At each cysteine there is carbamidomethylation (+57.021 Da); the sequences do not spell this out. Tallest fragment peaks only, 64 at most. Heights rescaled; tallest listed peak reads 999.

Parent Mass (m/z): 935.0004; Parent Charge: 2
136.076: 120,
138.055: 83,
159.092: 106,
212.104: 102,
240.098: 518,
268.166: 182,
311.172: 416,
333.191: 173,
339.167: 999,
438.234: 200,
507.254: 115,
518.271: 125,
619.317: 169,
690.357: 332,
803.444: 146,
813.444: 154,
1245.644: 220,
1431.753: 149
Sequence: [Gln->pyro-Glu]-QQVVSVEEALLATGQWK
Estimated probability: 0.99
Also possible: none close
Formula: C84H133N21O27
Error: +9.8 ppm
Protein match: Thrombospondin-1 (Thbs1, P35441)
Protein's organism: Mus musculus
Stretches of unproven order: Q1-Q2, S5-V6, E7-L10, G14-Q15, W16-K17
Ions assigned: 159.092 (Imm-W), 212.104 (a2), 240.098 (b2), 311.172 (a3), 333.191 (y2), 339.167 (b3), 438.234 (b4), 507.254 (b5-18), 518.271 (y4), 619.317 (y5), 690.357 (y6), 803.444 (y7), 1245.644 (y11), 1431.753 (y13)

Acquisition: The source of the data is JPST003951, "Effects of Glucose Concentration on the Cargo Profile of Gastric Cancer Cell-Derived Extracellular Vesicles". Organism: Mus musculus. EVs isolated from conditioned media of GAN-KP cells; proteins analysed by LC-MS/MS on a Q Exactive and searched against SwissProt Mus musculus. Conditions of this sample: strain: GAN-KP gastric cancer cells; material: extracellular vesicles from conditioned medium. For digestion, trypsin was used. Measurements were performed with Q Exactive as the instrument.